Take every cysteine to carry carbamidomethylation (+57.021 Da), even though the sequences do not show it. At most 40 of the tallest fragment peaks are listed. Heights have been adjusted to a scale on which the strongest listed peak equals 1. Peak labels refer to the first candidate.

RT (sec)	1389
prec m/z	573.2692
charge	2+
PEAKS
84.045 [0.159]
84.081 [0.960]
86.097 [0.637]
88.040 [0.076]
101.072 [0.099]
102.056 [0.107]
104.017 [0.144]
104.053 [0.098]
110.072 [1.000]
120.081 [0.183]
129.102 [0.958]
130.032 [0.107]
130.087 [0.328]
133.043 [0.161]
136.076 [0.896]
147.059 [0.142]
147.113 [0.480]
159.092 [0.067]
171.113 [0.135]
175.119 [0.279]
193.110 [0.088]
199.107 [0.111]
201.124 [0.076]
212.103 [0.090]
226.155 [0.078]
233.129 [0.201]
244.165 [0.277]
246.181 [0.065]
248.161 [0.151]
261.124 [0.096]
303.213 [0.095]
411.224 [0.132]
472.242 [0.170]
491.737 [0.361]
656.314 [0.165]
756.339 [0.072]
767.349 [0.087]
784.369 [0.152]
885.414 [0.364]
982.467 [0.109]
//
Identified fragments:
84.045: Q-NH3 immonium
84.081: K-NH3 immonium
101.072: Q immonium
104.053: M immonium
129.102: y1-H2O
130.087: y1-NH3
136.076: Y immonium
147.113: y1
233.129: a2
248.161: y2
261.124: b2
411.224: y3
491.737: y8^2+
656.314: y5
784.369: y6
885.414: y7
982.467: y8
Potential peptides:
1. YPTQNMYTK	99%
Precursor mass error: +1.4 ppm
Cleavage: one end was not made by the enzyme

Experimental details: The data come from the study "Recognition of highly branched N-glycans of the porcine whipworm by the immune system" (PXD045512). The sample was sourced from Trichuris suis. Protease for the digest: trypsin. Mass spectrometer: Q Exactive.